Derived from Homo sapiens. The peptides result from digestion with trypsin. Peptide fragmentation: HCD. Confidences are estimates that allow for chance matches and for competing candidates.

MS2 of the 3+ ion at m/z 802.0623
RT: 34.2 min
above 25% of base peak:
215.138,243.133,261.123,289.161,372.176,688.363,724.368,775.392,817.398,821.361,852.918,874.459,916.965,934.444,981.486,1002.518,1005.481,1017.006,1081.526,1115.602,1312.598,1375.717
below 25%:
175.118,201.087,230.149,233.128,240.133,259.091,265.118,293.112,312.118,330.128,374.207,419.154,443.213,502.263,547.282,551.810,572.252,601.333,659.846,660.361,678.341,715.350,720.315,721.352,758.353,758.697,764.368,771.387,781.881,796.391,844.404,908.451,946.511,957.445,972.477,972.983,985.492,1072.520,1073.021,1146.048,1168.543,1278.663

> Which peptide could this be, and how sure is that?
LEEAEKAADESERGMKVIENR [0.99]

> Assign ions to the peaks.
852.918: y15(2+)
916.965: y16(2+)
243.133: b2
817.398: y14(2+)
215.138: a2
724.368: y12(2+)
1081.526: y19(2+)
981.486: y17(2+)
1017.006: y18(2+)
289.161: y2
372.176: b3
721.352: y19(3+)
764.368: y20(3+)
659.846: y11(2+)
1073.021: y19-NH3(2+)
781.881: y13(2+)
175.118: y1
796.391: precursor-NH3(3+)
443.213: b4
330.128: EEA internal
972.983: y17-H2O(2+) M+1
1146.048: y20(2+)
758.353: b14(2+)
678.341: y18(3+)
946.511: y8
259.091: EE internal
201.087: EA internal
551.810: y9(2+)
572.252: b5
844.404: y15-NH3(2+)
908.451: y16-NH3(2+)
771.387: b7
312.118: EEA-H2O internal
1072.520: y19-H2O(2+)
972.477: y17-H2O(2+)
957.445: b9